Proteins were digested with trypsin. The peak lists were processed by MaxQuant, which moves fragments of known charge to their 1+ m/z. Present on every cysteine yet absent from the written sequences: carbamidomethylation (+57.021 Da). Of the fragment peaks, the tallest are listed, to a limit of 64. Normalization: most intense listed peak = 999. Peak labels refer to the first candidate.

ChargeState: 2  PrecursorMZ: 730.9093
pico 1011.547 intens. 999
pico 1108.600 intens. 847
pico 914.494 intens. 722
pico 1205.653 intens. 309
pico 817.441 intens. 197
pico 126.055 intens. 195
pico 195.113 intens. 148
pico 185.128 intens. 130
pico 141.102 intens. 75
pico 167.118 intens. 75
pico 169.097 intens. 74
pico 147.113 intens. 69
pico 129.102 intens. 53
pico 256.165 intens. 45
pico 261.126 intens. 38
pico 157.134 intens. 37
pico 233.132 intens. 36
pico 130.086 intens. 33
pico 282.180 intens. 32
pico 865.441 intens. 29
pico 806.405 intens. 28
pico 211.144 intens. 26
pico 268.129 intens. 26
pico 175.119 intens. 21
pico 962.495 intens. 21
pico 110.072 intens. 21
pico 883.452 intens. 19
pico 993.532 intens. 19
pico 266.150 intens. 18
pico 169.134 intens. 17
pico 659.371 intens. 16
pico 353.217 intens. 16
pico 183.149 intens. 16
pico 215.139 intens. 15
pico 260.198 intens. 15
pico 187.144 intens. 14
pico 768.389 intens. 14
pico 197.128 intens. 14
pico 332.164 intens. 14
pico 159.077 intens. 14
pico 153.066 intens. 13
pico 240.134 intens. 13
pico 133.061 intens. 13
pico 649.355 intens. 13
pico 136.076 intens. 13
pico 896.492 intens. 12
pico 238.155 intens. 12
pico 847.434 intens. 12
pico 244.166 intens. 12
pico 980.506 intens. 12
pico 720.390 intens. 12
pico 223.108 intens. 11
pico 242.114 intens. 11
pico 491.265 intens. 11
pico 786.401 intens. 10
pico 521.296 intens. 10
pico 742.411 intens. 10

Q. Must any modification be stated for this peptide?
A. No, none to report.

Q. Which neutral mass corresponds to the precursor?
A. The expression (m/z − 1.00728) × 2 evaluates to 1459.804 Da.

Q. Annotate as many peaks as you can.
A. y1 at 147.113, y2 at 260.198, y5 at 521.296, y6 at 649.355, y7 at 720.390, y8 at 817.441, y9 at 914.494, y10 at 1011.547, y11 at 1108.600, y12 at 1205.653, b2 at 185.128, b3 at 256.165, b4 at 353.217, y1-H2O at 129.102, y1-NH3 at 130.086, y9-H2O at 896.492, y10-H2O at 993.532, b2-H2O at 167.118, b3-H2O at 238.155, a2 at 157.134, int. AP-CO at 141.102, int. AP at 169.097, int. PP at 195.113, int. AAP at 240.134, int. APP at 266.150, int. PPPAQ at 491.265

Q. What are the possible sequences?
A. LAAPPPPPAQSSSLK
Confidence in the match: very strong, 99%

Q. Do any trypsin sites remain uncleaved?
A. No missed cleavages.

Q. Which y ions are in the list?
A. y1, y2, y5, y6, y7, y8, y9, y10, y11 and y12.

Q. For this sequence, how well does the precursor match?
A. Referenced to the computed m/z of 730.9090, the error is +0.4 ppm.

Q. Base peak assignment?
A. m/z: 1011.547 | Ion: y10 | Description: the last 10 residues (PPPAQSSSLK), charge 1+